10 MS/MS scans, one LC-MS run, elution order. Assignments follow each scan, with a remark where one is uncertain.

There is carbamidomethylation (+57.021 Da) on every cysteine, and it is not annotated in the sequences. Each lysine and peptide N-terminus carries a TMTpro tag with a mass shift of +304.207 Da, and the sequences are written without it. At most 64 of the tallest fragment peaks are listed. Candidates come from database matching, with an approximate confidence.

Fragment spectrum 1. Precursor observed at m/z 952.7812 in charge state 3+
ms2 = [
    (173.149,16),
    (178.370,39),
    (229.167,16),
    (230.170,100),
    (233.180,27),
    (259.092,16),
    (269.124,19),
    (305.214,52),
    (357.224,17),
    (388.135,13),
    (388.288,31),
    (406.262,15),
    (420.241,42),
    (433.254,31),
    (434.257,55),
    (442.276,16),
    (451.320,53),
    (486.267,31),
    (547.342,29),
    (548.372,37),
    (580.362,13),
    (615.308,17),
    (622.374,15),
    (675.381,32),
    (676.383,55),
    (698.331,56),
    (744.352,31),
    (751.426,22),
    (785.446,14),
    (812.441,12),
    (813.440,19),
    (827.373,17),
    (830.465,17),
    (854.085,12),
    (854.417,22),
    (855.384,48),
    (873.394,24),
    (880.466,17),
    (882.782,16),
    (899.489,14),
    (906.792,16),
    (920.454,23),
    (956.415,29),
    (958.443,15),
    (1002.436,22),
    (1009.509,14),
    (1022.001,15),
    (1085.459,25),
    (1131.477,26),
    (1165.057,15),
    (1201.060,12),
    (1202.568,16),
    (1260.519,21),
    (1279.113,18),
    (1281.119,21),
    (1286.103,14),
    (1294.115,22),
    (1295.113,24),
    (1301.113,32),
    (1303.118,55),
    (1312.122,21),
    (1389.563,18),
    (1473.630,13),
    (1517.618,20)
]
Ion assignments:
- 451.320: y1
- 580.362: y2
- 420.241: b1
- 698.331: b3
- 827.373: b4
- 956.415: b5
- 1085.459: b6
- 305.214: intact tag
Candidate: DYDEEEQGYDS[+79.9663]EKEK [0.55]; else DYDEEEQGY[+79.9663]DSEKEK [0.35]
These differ only in where the modification sits.

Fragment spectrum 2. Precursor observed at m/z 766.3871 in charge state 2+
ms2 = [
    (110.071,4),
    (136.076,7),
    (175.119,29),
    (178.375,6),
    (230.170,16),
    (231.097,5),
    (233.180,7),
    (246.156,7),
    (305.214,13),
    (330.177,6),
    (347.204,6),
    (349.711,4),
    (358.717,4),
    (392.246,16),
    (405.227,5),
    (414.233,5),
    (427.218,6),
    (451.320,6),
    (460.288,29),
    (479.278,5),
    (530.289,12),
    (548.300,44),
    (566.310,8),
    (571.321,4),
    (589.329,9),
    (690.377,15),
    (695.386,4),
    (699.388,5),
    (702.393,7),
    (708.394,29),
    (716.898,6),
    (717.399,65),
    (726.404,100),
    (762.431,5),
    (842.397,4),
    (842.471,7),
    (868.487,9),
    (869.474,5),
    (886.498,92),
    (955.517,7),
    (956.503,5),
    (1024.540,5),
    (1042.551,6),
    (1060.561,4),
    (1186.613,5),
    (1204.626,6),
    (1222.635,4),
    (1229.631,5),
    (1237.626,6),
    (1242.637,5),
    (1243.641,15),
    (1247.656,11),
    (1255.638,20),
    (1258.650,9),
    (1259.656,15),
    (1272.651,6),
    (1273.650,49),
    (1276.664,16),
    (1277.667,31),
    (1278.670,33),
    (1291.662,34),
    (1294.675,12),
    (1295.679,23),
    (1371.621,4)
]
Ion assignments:
- 175.119: y1
- 246.156: y2
- 347.204: y3
- 460.288: y4
- 589.329: y5
- 690.377: y6
- 886.498: y8
- 392.246: b1
- 479.278: b2
- 842.397: b5
- 330.177: y3-NH3
- 571.321: y5-H2O
- 868.487: y8-H2O
- 869.474: y8-NH3
- 955.517: y9-H3PO4
- 1042.551: y10-H3PO4
- 548.300: b3-H3PO4
- 717.399: p-H3PO4++
- 427.218: internal PVTE
- 305.214: intact tag
Candidate: SSS[+79.9663]PVTELTAR [0.99]

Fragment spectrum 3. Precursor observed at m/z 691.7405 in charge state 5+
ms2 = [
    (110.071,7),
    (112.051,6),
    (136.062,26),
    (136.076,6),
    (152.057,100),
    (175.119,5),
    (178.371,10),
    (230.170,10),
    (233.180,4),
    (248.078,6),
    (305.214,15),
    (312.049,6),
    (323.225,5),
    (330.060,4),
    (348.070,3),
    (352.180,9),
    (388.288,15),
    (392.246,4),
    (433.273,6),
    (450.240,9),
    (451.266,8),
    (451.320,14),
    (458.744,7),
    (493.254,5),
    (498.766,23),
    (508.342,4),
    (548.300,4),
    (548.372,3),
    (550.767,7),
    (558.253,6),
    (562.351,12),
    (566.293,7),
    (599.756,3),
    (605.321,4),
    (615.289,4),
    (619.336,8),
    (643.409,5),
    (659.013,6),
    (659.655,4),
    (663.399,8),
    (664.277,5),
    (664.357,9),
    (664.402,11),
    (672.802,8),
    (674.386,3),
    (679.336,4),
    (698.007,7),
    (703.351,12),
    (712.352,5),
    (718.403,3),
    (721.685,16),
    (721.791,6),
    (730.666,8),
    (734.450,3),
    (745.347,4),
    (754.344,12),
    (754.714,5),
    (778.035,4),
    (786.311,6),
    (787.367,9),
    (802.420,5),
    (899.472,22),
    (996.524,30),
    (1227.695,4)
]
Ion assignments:
- 175.119: y1
- 451.266: y3
- 566.293: y4
- 703.351: y5
- 352.180: y5++
- 802.420: y6
- 899.472: y7
- 450.240: y7++
- 996.524: y8
- 498.766: y8++
- 548.300: y9++
- 458.744: b5++
- 599.756: b7++
- 664.277: b8++
- 721.791: b9++
- 786.311: b10++
- 730.666: b13+++
- 754.344: b14+++
- 787.367: b15+++
- 493.254: b6-H3PO4++
- 550.767: b7-H3PO4++
- 615.289: b8-H3PO4++
- 672.802: b9-H3PO4++
- 110.071: immonium H
- 136.076: immonium Y
- 305.214: intact tag
Candidate: RPNEDS[+79.9663]DEDEEKGAVVPPVHDIYR [0.99]

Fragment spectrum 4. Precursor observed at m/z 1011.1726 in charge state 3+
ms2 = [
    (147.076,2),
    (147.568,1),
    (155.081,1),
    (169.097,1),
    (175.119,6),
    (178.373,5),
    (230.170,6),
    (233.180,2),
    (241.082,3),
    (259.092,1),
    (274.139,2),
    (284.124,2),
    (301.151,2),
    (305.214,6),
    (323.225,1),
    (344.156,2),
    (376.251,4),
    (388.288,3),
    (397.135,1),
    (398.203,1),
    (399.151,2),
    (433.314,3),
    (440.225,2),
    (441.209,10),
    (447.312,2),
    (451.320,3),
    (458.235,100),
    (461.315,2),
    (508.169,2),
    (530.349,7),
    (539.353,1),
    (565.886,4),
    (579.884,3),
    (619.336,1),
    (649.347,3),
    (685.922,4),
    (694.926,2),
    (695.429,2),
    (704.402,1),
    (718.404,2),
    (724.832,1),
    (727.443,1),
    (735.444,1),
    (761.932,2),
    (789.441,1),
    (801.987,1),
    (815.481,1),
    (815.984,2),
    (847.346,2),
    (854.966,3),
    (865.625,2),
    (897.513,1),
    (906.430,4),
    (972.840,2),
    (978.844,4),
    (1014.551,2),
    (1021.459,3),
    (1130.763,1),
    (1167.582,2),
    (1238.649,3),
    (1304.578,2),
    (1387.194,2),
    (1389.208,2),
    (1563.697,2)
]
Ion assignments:
- 175.119: y1
- 458.235: y4
- 906.430: y8
- 1021.459: y9
- 1304.578: y12
- 1563.697: y15
- 461.315: b1
- 447.312: b2++
- 344.156: y3-NH3
- 440.225: y4-H2O
- 441.209: y4-NH3
- 530.349: b4-H3PO4++
- 579.884: b5-H3PO4++
- 685.922: b7-H3PO4++
- 815.481: b10-H3PO4++
- 1014.551: b14-H3PO4++
- 1238.649: b18-H3PO4++
- 865.625: a2
- 155.081: internal PG
- 169.097: internal PA
- 284.124: internal PAD
- 399.151: internal PADD
- 305.214: intact tag
- 815.984: b10-H3PO4++ isotope
Candidate: RKPS[+79.9663]VPDTASPADDSFVDPGER [0.90]

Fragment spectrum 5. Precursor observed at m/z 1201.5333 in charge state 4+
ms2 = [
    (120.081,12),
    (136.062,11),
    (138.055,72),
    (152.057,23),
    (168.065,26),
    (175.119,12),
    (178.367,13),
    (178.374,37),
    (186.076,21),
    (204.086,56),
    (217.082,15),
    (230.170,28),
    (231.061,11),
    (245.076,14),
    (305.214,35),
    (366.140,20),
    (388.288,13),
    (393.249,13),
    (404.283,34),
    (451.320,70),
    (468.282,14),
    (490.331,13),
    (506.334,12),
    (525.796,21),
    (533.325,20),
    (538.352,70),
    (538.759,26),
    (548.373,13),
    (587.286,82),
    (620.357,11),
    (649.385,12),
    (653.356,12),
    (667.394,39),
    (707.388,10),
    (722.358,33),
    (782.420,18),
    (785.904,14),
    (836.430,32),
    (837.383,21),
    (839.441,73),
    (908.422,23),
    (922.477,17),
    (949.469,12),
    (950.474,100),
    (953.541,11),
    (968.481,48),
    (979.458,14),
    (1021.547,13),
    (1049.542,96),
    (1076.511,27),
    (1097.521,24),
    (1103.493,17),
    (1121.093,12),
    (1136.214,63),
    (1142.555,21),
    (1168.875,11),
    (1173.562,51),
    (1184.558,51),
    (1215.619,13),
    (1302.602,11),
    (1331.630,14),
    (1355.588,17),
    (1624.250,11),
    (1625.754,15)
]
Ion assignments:
- 451.320: y1
- 538.352: y2
- 667.394: y3
- 782.420: y4
- 839.441: y5
- 968.481: y6
- 1097.521: y7
- 1184.558: y8
- 1331.630: y9
- 404.283: b1
- 533.325: b2
- 620.357: b3
- 707.388: b4
- 836.430: b5
- 950.474: b6
- 1049.542: b7
- 649.385: y3-H2O
- 1215.619: b9-H3PO4
- 922.477: b15-H3PO4++
- 1121.093: b19-H3PO4++
- 1021.547: a7
- 217.082: internal ES
- 231.061: internal DD
- 245.076: internal DE
- 393.249: internal PPVV
- 506.334: internal PPVVI
- 120.081: immonium F
- 305.214: intact tag
Candidate: VESSENVPS[+79.9663]PTHPPVVINAADDDEDDDDQFSEEGDESK [0.95]

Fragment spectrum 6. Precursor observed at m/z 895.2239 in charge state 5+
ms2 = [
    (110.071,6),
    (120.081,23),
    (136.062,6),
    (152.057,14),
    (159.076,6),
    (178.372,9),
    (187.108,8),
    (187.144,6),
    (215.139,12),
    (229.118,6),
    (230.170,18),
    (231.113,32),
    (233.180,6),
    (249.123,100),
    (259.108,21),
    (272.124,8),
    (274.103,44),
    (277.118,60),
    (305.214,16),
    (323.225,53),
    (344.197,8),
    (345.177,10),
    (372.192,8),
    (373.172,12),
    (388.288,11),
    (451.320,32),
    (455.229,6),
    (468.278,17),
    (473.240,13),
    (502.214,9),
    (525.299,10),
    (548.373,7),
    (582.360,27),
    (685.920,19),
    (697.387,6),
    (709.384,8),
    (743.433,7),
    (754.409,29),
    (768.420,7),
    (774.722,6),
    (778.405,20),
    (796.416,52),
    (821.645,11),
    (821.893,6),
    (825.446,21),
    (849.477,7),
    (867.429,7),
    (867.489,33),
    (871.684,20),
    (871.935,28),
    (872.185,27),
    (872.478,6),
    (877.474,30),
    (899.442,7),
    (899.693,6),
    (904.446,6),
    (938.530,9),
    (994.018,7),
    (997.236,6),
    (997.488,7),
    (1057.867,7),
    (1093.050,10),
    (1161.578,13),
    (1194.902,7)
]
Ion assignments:
- 451.320: y1
- 582.360: y2
- 697.387: y3
- 754.409: y4
- 825.446: y5
- 938.530: y6
- 685.920: y7++
- 743.433: y8++
- 872.478: y10++
- 994.018: y12++
- 1093.050: y14-H3PO4++
- 1161.578: y15-H3PO4++
- 272.124: internal GDV
- 274.103: internal TGD
- 373.172: internal TGDV
- 110.071: immonium H
- 120.081: immonium F
- 305.214: intact tag
Candidate: EFITGDVEPTDAESAWHS[+79.9663]ENEEEDKLAGDMK [0.65]; else EFIT[+79.9663]GDVEPTDAESAWHSENEEEDKLAGDMK [0.20]
These differ only in where the modification sits.

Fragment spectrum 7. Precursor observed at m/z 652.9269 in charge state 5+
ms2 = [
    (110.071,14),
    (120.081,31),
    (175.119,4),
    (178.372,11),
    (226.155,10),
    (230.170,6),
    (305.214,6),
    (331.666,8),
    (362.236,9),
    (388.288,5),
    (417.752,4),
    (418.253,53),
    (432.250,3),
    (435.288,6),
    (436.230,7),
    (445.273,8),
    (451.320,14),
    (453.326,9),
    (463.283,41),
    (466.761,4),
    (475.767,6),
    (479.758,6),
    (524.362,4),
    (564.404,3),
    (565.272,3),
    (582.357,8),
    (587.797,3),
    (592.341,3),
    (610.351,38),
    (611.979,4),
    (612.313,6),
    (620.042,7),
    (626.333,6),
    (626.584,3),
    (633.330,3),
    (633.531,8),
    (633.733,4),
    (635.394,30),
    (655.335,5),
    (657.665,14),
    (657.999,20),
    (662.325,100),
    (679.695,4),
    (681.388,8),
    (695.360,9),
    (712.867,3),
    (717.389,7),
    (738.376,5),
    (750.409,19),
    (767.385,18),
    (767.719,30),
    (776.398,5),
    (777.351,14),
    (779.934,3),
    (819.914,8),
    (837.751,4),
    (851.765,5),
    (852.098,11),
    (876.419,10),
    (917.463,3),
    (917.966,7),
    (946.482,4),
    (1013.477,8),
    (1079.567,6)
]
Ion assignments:
- 175.119: y1
- 436.230: y3
- 565.272: y4
- 662.325: y5
- 331.666: y5++
- 777.351: y6
- 876.419: y7
- 1013.477: y8
- 779.934: y10++
- 917.463: y12++
- 611.979: y12+++
- 657.665: y13+++
- 695.360: y14+++
- 738.376: y15+++
- 767.385: y16+++
- 362.236: b1
- 463.283: b2
- 610.351: b3
- 681.388: b4
- 445.273: b2-H2O
- 592.341: b3-H2O
- 750.409: b5-H3PO4
- 1079.567: b8-H3PO4
- 435.288: a2
- 582.357: a3
- 633.330: p-H3PO4^5
- 110.071: immonium H
- 120.081: immonium F
- 305.214: intact tag
- 612.313: y12+++ isotope
- 633.531: p-H3PO4^5 isotope
- 633.733: p-H3PO4^5 2nd isotope
- 657.999: y13+++ isotope
- 767.719: y16+++ isotope
- 917.966: y12++ isotope
Candidate: GTFAS[+79.9663]LSELHCDKLHVDPENFR [0.90]; else GTFASLS[+79.9663]ELHCDKLHVDPENFR [0.05]
These differ only in where the modification sits.

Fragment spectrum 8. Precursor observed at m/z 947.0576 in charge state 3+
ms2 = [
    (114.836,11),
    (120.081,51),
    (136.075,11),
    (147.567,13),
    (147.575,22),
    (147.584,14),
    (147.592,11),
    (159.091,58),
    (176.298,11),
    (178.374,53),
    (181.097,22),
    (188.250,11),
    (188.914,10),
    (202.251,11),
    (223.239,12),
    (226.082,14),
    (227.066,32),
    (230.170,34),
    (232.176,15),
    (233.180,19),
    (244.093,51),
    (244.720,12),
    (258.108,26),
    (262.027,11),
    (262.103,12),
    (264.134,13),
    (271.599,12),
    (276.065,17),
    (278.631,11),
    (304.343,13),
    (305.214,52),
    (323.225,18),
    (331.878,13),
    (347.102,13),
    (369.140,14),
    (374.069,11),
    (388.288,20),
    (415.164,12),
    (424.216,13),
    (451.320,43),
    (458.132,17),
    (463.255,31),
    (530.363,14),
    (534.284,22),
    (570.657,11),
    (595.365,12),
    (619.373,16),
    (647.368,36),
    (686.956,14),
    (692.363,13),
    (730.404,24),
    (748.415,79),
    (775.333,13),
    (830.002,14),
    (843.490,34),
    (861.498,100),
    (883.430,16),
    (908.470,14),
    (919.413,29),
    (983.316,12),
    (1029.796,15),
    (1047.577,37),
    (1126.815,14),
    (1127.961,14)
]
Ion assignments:
- 262.103: y2
- 534.284: b2
- 647.368: b3
- 748.415: b4
- 861.498: b5
- 1047.577: b6
- 244.093: y2-H2O
- 730.404: b4-H2O
- 843.490: b5-H2O
- 619.373: a3
- 258.108: internal AGE
- 347.102: internal CDA
- 159.091: immonium W
- 305.214: intact tag
Candidate: DNLTLWTS[+79.9663]DSAGEECDAAEGAEN [0.40]; else DNLTLWTSDS[+79.9663]AGEECDAAEGAEN [0.30]; else DNLTLWT[+79.9663]SDSAGEECDAAEGAEN [0.20]
These differ only in where the modification sits.

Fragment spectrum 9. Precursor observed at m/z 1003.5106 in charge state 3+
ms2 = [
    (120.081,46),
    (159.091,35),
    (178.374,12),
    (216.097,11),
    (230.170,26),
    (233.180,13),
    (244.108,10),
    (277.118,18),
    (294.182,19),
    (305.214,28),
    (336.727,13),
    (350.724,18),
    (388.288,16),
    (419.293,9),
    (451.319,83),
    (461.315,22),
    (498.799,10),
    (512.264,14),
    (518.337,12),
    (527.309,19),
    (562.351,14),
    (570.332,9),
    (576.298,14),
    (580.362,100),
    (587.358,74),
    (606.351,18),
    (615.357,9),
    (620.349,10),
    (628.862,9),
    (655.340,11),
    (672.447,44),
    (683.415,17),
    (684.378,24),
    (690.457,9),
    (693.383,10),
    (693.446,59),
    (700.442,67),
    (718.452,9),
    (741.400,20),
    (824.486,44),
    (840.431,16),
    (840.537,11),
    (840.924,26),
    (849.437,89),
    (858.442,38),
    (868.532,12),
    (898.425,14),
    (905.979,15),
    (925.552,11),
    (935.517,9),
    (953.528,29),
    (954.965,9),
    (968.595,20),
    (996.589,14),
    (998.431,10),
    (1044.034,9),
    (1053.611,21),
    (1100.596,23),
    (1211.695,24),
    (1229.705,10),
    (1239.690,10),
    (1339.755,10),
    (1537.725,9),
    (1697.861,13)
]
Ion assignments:
- 451.319: y1
- 580.362: y2
- 693.446: y3
- 824.486: y4
- 953.528: y5
- 1100.596: y6
- 461.315: b1
- 518.337: b2
- 512.264: b7++
- 576.298: b9++
- 898.425: b14++
- 954.965: b15++
- 562.351: y2-H2O
- 935.517: y5-H2O
- 587.358: b3-H3PO4
- 294.182: b3-H3PO4++
- 700.442: b4-H3PO4
- 350.724: b4-H3PO4++
- 868.532: b6-H3PO4
- 925.552: b7-H3PO4
- 996.589: b8-H3PO4
- 498.799: b8-H3PO4++
- 1053.611: b9-H3PO4
- 527.309: b9-H3PO4++
- 1239.690: b10-H3PO4
- 620.349: b10-H3PO4++
- 684.378: b11-H3PO4++
- 741.400: b12-H3PO4++
- 1697.861: b14-H3PO4
- 849.437: b14-H3PO4++
- 905.979: b15-H3PO4++
- 1044.034: b17-H3PO4++
- 216.097: internal NT
- 244.108: internal GW
- 277.118: internal FE
- 120.081: immonium F
- 159.091: immonium W
- 305.214: intact tag
Candidate: RGS[+79.9663]LPAGAGWQNTDLFEMIEK [0.99]

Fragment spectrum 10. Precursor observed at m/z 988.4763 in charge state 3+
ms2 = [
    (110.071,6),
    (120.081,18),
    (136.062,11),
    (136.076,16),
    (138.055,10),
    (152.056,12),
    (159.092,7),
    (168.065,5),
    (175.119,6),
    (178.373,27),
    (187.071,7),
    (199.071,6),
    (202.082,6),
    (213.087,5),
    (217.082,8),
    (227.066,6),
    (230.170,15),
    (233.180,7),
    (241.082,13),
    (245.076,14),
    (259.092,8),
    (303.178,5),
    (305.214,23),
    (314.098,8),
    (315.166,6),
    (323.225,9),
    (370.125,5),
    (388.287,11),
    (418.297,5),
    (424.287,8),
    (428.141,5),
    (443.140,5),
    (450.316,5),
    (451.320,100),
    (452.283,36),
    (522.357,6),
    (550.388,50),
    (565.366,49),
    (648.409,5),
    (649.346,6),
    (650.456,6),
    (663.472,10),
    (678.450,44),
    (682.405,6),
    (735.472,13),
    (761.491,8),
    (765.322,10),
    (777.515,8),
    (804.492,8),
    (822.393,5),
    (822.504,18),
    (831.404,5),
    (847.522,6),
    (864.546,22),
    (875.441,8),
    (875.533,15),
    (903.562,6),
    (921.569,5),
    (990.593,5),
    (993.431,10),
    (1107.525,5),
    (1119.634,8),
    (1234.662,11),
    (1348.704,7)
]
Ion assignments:
- 451.320: y1
- 550.388: y2
- 663.472: y3
- 777.515: y4
- 864.546: y5
- 452.283: b1
- 565.366: b2
- 678.450: b3
- 735.472: b4
- 822.504: b5
- 921.569: b6
- 847.522: y5-NH3
- 804.492: b5-H2O
- 903.562: b6-H2O
- 990.593: b7-H3PO4
- 1119.634: b8-H3PO4
- 1234.662: b9-H3PO4
- 1348.704: b10-H3PO4
- 424.287: a1
- 650.456: a3
- 202.082: internal SN
- 217.082: internal ED-CO
- 227.066: internal ED-H2O
- 245.076: internal ED
- 315.166: internal ISN
- 120.081: immonium F
- 305.214: intact tag
Candidate: FIIGSVS[+79.9663]EDNS[+79.9663]EDEISNLVK [0.99]

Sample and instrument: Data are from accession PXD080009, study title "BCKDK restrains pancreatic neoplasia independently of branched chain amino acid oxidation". Sample species: Mus musculus. The sample: material: pancreas tissue; extract: phosphopeptide enrichment (Fe-NTA). The proteins underwent trypsin digestion. Acquisition: HCD on Orbitrap Fusion Lumos.